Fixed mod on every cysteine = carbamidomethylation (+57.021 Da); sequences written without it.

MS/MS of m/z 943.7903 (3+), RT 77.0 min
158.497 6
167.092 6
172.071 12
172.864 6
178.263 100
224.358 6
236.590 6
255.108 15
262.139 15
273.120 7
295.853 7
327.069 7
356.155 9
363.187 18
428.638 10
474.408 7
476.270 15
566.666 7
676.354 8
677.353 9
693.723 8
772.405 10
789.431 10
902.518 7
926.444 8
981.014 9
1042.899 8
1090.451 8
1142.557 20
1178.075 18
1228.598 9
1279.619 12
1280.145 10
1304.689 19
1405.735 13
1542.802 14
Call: NGTTTACYFGTLHTDSSLLLAEITDK, firm, 99%
PTMs: only the fixed ones
Chemical formula: C122H193N31O44S
Calculated mass: 2828.3538 Da
Precursor error: -1.7 ppm
Matched intensity: 50%
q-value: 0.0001
Measured neutral mass: 2828.349 Da
Residues whose order the peaks leave open: N1-G2, C7-Y8, F9-L12, D15-L18, A21-E22, D25-K26
Peak annotations: y2 +DK at 262.139, y3 +T at 363.187, y4 +I at 476.270, y6 +AE at 676.354, y7 +L at 789.431, y8 +L at 902.518, y12 at 1304.689, y13 +T at 1405.735, y14 +H at 1542.802, y18²⁺ at 981.014, y20²⁺ +CY at 1142.557, y21²⁺ +A at 1178.075, y22²⁺ +T at 1228.598, b2 +NG at 172.071, b3 +T at 273.120, y7-NH3 at 772.405, b3-H2O at 255.108, b4-H2O at 356.155

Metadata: Conditions of this sample: organism: Papio (baboon). The protease here was trypsin. Spectra from Orbitrap Fusion Lumos, fragmentation method HCD.